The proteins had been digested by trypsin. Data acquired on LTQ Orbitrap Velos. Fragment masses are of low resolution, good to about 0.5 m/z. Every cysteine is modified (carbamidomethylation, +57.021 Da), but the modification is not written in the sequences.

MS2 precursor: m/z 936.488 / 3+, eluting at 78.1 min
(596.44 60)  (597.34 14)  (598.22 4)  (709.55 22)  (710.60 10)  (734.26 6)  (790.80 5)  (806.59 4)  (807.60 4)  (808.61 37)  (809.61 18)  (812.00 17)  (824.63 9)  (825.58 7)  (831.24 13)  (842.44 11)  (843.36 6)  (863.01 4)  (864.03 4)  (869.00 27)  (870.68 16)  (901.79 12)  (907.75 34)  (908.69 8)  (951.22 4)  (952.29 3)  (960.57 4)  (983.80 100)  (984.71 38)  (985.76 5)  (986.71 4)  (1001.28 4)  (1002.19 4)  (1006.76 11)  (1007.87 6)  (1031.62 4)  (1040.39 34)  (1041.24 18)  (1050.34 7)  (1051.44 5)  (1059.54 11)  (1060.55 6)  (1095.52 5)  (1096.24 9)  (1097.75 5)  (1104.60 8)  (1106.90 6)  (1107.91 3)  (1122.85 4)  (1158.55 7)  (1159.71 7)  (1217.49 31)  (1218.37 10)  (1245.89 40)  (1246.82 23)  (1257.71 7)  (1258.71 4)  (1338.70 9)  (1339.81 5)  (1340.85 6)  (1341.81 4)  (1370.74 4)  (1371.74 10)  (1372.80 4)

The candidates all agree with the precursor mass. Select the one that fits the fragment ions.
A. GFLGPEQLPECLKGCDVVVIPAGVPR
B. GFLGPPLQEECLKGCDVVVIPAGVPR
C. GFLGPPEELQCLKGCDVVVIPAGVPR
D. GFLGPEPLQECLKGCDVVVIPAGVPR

Option A, GFLGPEQLPECLKGCDVVVIPAGVPR. b and y ions matched to peaks: 19 for A, 16 for B, 16 for C and 16 for D.

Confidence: 99%
Annotated peaks: 596.44 -> y6 | 597.34 -> y6 iso1 | 709.55 -> y7 | 710.60 -> y7 iso1 | 808.61 -> y8 | 809.61 -> y8 iso1 | 812.00 -> y22^3+ | 831.24 -> y23^3+ | 842.44 -> b8 | 843.36 -> b8 iso1 | 870.68 -> y16^2+ | 901.79 -> b16^2+ | 907.75 -> y9 | 908.69 -> y9 iso1 | 951.22 -> b17^2+ | 983.80 -> y18^2+ | 1006.76 -> y10 | 1007.87 -> y10 iso1 | 1040.39 -> y19^2+ | 1050.34 -> b19^2+ | 1106.90 -> b20^2+ | 1217.49 -> y22^2+ | 1245.89 -> y23^2+ | 1338.70 -> y13 | 1339.81 -> y13 iso1